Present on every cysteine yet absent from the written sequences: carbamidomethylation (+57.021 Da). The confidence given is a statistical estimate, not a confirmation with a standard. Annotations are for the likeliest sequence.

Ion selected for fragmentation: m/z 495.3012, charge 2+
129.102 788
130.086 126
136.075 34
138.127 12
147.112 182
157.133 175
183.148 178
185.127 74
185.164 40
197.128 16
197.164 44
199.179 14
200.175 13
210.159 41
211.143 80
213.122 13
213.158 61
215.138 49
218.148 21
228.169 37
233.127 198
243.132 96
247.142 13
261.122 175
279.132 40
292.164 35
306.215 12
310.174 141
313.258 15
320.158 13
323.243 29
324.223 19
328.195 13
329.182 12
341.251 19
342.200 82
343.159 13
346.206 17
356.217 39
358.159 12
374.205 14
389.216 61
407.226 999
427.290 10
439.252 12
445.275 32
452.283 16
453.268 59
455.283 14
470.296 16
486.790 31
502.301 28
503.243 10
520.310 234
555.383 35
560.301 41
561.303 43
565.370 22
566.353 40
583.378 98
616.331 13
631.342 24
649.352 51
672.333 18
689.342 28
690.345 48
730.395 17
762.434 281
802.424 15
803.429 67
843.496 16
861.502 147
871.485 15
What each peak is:
ion	m/z
y3	407.226
y1-H2O	129.102
y6	762.434
y4	520.310
int(PY-CO)	233.127
y1	147.112
int(PY)	261.122
y7	861.502
y2	310.174
y1-NH3	130.086
b5	583.378
int(LE)	243.132
int(VLE)	342.200
b2-NH3	211.143
int(VL)	213.158
y3-H2O	389.216
b4-NH3	453.268
y5	649.352
int(LE-CO)	215.138
b2-H2O	210.159
int(VL-CO)	185.164
b5-NH3	566.353
int(LEI)	356.217
b2	228.169
y2-H2O	292.164
a5	555.383
imm. Y	136.075
p-NH3(2+)	486.790
b3-H2O	323.243
y4-H2O	502.301
y5-H2O	631.342
b5-H2O	565.370
b3	341.251
b3-NH3	324.223
b4	470.296
b4-H2O	452.283
b7	843.496
a3	313.258
int(VLEI)	455.283
int(IPY)	374.205
a2	200.175
int(EIPY)	503.243
Proposed peptide: KVLEIPYK
Estimated confidence: confident
Alternative assignments: n/a
Elemental formula: C48H80N10O12; Error: -7.9 ppm; Explained intensity: 81%; Precursor neutral mass: 988.588 Da; Order not fixed by the main ion series: none
Looks chimeric with: ALLEDVQAK, charge 2, m/z 493.78; its peaks: b2 185.127, y2 218.148, y3 346.206, y4 445.275, y5 560.301, y6 689.342, y7 802.424

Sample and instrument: Origin (species): Homo sapiens. Fragmentation: HCD.